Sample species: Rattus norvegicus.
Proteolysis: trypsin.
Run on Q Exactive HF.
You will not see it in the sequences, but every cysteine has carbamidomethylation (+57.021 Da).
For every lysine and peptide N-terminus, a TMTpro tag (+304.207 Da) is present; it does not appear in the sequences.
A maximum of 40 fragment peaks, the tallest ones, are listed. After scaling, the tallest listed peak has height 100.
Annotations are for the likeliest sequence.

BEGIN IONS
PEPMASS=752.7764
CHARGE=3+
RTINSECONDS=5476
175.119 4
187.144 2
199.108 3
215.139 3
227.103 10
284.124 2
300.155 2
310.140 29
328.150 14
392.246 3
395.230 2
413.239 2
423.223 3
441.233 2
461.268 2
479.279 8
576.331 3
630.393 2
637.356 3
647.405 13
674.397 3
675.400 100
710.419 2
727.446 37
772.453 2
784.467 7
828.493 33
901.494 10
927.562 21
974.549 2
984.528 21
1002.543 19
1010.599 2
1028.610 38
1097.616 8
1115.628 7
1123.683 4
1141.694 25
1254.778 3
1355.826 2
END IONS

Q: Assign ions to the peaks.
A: 175.12 = y1 | 630.39 = y6 | 727.45 = y7 | 828.49 = y8 | 927.56 = y9 | 1028.61 = y10 | 1141.69 = y11 | 1254.78 = y12 | 1355.83 = y13 | 392.25 = b1 | 479.28 = b2 | 576.33 = b3 | 675.40 = b4 | 772.45 = b5 | 901.49 = b6 | 1002.54 = b7 | 1115.63 = b8 | 710.42 = y7-NH3 | 1010.60 = y10-H2O | 1123.68 = y11-H2O | 461.27 = b2-H2O | 984.53 = b7-H2O | 1097.62 = b8-H2O | 647.41 = a4 | 974.55 = a7 | 187.14 = internal-TI-CO | 199.11 = internal-TP | 215.14 = internal-TI | 227.10 = internal-PE | 310.14 = internal-PET-H2O | 328.15 = internal-PET | 423.22 = internal-PVPE | 441.23 = internal-PETI | 637.36 = internal-PVPETI

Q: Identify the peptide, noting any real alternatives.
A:
- SSPVPETILTVTPAATVLR (almost certain, 99%)

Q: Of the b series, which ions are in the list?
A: b1, b2, b3, b4, b5, b6, b7 and b8.

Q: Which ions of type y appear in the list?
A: y1, y6, y7, y8, y9, y10, y11, y12 and y13.